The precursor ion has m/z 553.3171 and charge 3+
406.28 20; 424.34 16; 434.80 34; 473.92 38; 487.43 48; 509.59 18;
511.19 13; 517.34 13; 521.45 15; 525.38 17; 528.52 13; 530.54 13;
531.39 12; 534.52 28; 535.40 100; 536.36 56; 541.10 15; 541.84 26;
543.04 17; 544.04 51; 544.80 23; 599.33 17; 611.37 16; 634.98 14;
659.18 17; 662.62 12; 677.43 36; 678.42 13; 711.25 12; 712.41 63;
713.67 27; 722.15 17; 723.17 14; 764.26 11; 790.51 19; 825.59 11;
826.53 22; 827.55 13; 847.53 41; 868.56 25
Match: TLEIAAIVGLNDITSK, probable
Modifications: none
Elemental formula: C73H128N18O25
Monoisotopic mass: 1656.9298 Da
Precursor error: -0.2 ppm
Share of listed intensity explained: 35%
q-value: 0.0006
Neutral mass: 1656.929 Da
Order taken from the database: T1-A6, N11-I13, T14-K16
Peak annotations:
m/z 712.41: b(7)
m/z 847.53: y(8)
m/z 473.92: y(9) 2+
m/z 677.43: y(6)
m/z 434.80: b(9) 2+
m/z 868.56: b(9)
m/z 406.28: b(8) 2+
m/z 790.51: y(7)
m/z 599.33: b(6)
m/z 424.34: y(8) 2+
m/z 678.42: y(6) M+1
m/z 530.54: y(10) 2+
m/z 662.62: b(13) 2+

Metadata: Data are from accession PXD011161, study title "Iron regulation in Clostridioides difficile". The specimen is from Clostridioides difficile 050-P50-2011. The sample: material: cells (cytoplasmic proteome); genotype: wild type; treatment: low iron; dose: 0.2 µM iron; time: exponential growth phase; medium: Clostridium difficile minimal medium (CDMM). Digestion: trypsin. Spectra were recorded on LTQ Orbitrap Elite using CID fragmentation. The fragment scans are low resolution (about ±0.5 m/z).